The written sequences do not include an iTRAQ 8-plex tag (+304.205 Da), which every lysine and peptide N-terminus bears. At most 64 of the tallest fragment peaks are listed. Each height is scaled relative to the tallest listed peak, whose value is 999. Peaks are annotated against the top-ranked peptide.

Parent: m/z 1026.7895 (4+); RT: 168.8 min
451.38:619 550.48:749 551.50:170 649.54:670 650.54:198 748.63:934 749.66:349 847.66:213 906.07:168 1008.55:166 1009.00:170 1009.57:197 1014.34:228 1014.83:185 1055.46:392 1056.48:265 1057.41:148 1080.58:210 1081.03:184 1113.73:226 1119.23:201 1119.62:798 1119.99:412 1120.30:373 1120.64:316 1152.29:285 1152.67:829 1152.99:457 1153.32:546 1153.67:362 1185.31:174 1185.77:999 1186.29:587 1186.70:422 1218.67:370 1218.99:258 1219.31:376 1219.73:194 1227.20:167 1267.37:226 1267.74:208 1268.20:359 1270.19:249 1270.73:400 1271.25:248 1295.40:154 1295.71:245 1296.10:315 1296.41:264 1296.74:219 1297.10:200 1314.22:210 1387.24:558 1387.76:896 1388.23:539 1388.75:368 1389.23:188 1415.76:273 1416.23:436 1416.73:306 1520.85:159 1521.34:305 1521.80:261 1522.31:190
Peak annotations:
451.38 y1
550.48 y2
649.54 y3
748.63 y4
847.66 y5
1152.67 b8
1267.74 b9
1227.20 b19++
1270.73 b20++
1314.22 b21++
1387.76 b22++
1416.23 b23++
1521.34 b25++
551.50 y2 iso1
650.54 y3 iso1
749.66 y4 iso1
Putative peptide: LFVGGLNFN(deam)TDEQALEDHFSSFGPISEVVVVK [35%]; LFVGGLNFNTDEQALEDHFSSFGPISEVVVVK at M+1 [30%]; LFVGGLN(deam)FNTDEQALEDHFSSFGPISEVVVVK [10%]; LFVGGLNFNTDEQ(deam)ALEDHFSSFGPISEVVVVK [10%]; none of these [15%]
Precursor neutral mass: 4103.129 Da

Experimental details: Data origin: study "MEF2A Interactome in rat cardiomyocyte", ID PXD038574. The biological material was derived from Rattus norvegicus. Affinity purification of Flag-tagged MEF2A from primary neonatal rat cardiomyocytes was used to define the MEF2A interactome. Sample details: strain: Sprague Dawley; material: primary neonatal cardiomyocytes; treatment: anti-Flag immunoprecipitation; medium: DMEM/F12 with 10% fetal bovine serum; mixed conditions: 3 Flag-MEF2A transfected and 3 non-transfected control IPs. Proteolysis was carried out with trypsin. Mass spectrometer: Orbitrap Fusion. Fragmentation method: CID. Low-resolution MS/MS; allow 0.5 m/z on fragment masses.